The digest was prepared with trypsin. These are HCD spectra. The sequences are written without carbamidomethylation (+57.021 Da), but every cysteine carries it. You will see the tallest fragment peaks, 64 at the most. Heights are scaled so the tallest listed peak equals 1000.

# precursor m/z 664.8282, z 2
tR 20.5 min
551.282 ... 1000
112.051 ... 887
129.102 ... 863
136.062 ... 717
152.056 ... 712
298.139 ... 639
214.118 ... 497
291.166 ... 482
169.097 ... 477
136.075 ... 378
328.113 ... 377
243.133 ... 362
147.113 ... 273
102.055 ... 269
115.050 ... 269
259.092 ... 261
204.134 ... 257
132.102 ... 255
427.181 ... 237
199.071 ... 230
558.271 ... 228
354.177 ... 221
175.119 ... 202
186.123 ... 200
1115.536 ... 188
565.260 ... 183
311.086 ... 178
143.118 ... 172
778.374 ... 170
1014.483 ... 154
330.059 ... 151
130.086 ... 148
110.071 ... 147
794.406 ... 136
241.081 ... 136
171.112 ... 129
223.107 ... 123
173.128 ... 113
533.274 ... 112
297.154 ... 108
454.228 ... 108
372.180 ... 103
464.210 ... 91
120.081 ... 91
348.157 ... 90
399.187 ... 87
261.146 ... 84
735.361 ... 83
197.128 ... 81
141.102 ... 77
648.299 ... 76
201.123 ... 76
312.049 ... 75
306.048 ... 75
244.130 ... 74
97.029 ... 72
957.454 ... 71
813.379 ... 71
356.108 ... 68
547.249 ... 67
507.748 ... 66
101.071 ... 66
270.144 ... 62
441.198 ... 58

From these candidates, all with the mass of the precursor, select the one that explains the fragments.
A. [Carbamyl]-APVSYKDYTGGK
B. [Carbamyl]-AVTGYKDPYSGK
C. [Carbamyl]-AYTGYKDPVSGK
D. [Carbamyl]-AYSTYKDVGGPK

Answer: B

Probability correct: 99%
Peak assignments:
- b1, 115.050
- y1-H2O, 129.102
- y1-NH3, 130.086
- imm(Y), 136.075
- y1, 147.113
- a2, 186.123
- y2, 204.134
- b2, 214.118
- y3, 291.166
- b3-H2O, 297.154
- int. PYS, 348.157
- b4-H2O, 354.177
- y4, 454.228
- int. GYKD, 464.210
- y9(2+), 507.748
- y5-H2O, 533.274
- y5, 551.282
- y10(2+), 558.271
- y6-H2O, 648.299
- b7, 778.374
- y7, 794.406
- y9, 1014.483
- y10, 1115.536